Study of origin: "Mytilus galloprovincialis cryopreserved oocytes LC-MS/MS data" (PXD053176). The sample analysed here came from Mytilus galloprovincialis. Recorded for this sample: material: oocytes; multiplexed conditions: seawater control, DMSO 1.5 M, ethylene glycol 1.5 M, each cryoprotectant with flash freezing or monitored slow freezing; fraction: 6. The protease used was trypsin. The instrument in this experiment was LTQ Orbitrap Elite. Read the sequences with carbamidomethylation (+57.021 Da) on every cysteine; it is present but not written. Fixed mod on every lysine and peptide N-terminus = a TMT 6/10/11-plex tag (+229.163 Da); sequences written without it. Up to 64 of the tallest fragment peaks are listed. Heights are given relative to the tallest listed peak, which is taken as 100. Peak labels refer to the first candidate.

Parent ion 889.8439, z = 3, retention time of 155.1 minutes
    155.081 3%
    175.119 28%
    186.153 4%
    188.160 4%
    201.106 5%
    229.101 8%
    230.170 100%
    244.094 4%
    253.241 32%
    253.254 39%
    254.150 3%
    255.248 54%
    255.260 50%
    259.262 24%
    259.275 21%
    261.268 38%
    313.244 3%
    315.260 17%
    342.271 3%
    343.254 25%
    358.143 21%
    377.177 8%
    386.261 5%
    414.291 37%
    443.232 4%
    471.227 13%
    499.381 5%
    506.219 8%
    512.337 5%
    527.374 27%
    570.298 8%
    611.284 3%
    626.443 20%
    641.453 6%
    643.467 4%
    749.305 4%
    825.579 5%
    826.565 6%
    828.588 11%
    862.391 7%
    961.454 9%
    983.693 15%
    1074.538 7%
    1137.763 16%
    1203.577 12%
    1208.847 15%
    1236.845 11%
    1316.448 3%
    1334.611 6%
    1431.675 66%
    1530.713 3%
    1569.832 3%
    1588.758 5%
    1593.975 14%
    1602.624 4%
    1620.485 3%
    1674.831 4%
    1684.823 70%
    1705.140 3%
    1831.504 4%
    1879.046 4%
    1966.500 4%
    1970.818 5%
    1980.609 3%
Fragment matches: y1+ +R at 175.119 | y3+ +SD at 377.177 | y4+ +E at 506.219 | y6+ +NE at 749.305 | y7+ +L at 862.391 | y8+ +V at 961.454 | y9+ +I at 1074.538 | y10+ +E at 1203.577 | y11+ +M at 1334.611 | y12+ +P at 1431.675 | y15+ +PGV at 1684.823 | b1+ +I at 343.254 | b2+ +A at 414.291 | b3+ +I at 527.374 | b4+ +V at 626.443 | b5+ +K at 983.693 | b7+ +PG at 1137.763 | b8+ +V at 1236.845 | b11+ +PME at 1593.975 | a1+ at 315.260 | a3+ at 499.381 | a8+ at 1208.847 | internal PG at 155.081 | internal PM-CO at 201.106 | internal PM at 229.101 | internal NE at 244.094 | internal PGV at 254.150 | internal PME at 358.143 | internal PMEI at 471.227 | internal KPG at 512.337 | internal PMEIV at 570.298 | internal PGVPME at 611.284 | internal AIVK at 641.453 | cleaved tag at 230.170
Possible peptides:
#1 IAIVKPGVPMEIVLNEESDR: 0.99
Precursor mass error: +0.6 ppm | Explained intensity: 63% | Bonds covered: 16 of 19 | Protein match: Hypoxia up-regulated protein 1 (MGAL_10B092176A, A0A8B6D4X4) | Neutral mass: 2666.510 Da